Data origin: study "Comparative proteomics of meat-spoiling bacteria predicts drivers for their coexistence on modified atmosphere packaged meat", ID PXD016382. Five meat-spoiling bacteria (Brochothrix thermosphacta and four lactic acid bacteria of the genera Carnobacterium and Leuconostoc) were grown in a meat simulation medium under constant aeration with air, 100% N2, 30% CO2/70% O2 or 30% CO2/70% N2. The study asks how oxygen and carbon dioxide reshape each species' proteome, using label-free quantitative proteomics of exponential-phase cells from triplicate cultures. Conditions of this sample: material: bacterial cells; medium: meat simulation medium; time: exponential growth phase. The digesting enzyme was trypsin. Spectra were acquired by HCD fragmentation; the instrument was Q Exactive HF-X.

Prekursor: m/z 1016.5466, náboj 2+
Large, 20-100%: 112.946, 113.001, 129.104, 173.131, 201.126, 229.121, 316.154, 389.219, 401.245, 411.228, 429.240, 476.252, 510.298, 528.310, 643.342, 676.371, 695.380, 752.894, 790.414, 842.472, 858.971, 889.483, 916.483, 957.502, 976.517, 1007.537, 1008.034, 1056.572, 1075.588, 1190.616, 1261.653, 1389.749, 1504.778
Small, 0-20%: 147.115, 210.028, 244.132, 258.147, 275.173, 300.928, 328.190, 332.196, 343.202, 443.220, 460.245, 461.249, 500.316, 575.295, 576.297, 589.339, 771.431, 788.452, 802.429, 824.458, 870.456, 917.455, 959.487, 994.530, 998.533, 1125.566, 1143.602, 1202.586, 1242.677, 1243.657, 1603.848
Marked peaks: y10 (976.517) | b3 (316.154) | b4 (429.240) | y13 (1261.653) | y15 (1504.778) | y5 (476.252) | y12 (1190.616) | prec-NH3++ (1008.034) | y11 (1075.588) | y8 (790.414) | y17++ (858.971) | b8 (842.472) | b9 (957.502) | y18++ (916.483) | y4 (389.219) | prec-H2O++ (1007.537) | b5 (528.310) | y14 (1389.749) | a4 (401.245) | b2 (201.126) | b10 (1056.572) | b5-H2O (510.298) | b6 (643.342) | y14++ (695.380) | a2 (173.131) | y1-H2O (129.104) | y7 (676.371) | y9 (889.483) | y15++ (752.894) | b4-H2O (411.228) | int DL (229.121) | y16++ (802.429) | int DLVD (443.220) | y16 (1603.848) | y1 (147.115) | int VDL (328.190) | a5 (500.316) | y6 (589.339) | y3 (332.196) | b7 (771.431) | b8-H2O (824.458) | b12 (1242.677) | int DK (244.132) | y2-NH3 (258.147) | int VDK (343.202) | y2 (275.173) | b11 (1143.602) | y10-NH3 (959.487) | b18-H2O++ (870.456)
Best match: TVDLVDKADVSVNSLSGGQK
Confidence: 99%
Other contenders: none
Modified residues: none
Precursor mass error: +14.9 ppm
Intensity explained: 89%
Backbone bonds with an ion: 18 of 19
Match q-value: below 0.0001
Taxon: Leuconostoc gelidum
Order not fixed by the main ion series: T1-V2